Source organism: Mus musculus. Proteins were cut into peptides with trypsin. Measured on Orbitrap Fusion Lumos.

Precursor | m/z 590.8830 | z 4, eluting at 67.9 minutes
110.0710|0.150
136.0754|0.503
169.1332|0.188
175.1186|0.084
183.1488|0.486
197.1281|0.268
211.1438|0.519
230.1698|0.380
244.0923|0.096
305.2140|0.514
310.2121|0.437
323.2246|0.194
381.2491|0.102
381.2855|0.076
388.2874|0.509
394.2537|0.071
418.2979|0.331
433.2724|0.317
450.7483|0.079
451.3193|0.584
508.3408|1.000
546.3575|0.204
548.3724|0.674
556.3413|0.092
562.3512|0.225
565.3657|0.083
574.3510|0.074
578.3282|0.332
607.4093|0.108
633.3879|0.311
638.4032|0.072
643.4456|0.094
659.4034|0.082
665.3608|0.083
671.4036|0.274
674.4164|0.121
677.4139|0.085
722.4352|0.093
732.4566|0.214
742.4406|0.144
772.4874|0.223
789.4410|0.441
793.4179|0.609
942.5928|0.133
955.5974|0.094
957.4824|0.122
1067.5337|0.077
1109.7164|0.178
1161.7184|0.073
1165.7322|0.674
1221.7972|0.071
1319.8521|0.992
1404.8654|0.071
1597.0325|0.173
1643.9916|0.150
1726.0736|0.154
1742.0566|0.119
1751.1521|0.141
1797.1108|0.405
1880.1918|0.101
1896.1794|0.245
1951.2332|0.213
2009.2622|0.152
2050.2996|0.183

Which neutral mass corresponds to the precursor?
First m/z − 1.00728, then × 4: 2359.503 Da.

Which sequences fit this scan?
VPLVAEK[TMTpro]PLK[TMTpro]EPK[TMTpro]
Estimated confidence: high, 99%
Also possible: none

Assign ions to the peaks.
1319.8521 y6 | 548.3724 y2 | 451.3193 y1 | 305.2140 whole tag | 310.2121 b3 | 633.3879 int AEK[TMTpro] | 197.1281 b2 | 772.4874 int EK[TMTpro]PL | 732.4566 int VAEK[TMTpro] | 546.3575 y4-H2O++ | 169.1332 a2 | 1109.7164 y4 | 942.5928 int PLVAEK[TMTpro] | 381.2491 int PLVA | 643.4456 int K[TMTpro]PL | 955.5974 b12++ | 677.4139 y3 | 659.4034 y3-H2O

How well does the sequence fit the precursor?
Referenced to the computed m/z of 590.8829, the error is +0.2 ppm.

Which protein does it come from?
Glycine--tRNA ligase (Gars1, Q9CZD3), residues 468 to 480.

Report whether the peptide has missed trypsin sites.
Yes, 1: after K10.

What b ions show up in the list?
b2, b3 and b12.